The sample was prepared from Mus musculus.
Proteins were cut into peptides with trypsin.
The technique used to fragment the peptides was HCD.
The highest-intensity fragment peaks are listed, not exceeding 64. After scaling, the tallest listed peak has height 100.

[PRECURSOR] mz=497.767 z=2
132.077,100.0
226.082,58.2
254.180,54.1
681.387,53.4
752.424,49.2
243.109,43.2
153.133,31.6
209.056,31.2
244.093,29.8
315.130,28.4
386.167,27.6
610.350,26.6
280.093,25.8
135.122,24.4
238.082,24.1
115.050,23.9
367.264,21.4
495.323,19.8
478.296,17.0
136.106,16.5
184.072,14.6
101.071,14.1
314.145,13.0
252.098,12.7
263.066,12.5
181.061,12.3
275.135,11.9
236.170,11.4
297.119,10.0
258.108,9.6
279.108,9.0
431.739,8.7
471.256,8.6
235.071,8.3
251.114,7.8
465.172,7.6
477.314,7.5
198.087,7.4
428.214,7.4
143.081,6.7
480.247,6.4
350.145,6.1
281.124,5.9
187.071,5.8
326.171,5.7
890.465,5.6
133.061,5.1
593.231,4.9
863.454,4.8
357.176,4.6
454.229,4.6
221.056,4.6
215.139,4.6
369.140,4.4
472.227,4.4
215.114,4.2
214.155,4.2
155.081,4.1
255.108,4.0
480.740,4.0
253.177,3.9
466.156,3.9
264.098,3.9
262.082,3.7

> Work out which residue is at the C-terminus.
K (lysine).

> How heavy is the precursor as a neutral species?
The value is 993.519 Da, the product of (m/z − 1.00728) and 2.

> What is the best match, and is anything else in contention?
1. NQAADQITK(+6) (prob. 99%)

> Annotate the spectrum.
imm Q (101.071); y1-18 (135.122); y1-17 (136.106); int AA (143.081); y1 (153.133); int AD (187.071); a2 (215.114); int IT (215.139); b2-17 (226.082); y2-18 (236.170); b2 (243.109); int DQ (244.093); y2 (254.180); int AAD (258.108); b3-17 (297.119); b3 (314.145); int ADQ (315.130); int DQI (357.176); y3 (367.264); int QAAD (386.167); int ADQI (428.214); y8-18(2+) (431.739); y4-18 (477.314); y4-17 (478.296); y4 (495.323); y5 (610.350); y6 (681.387); y7 (752.424); y8-17 (863.454)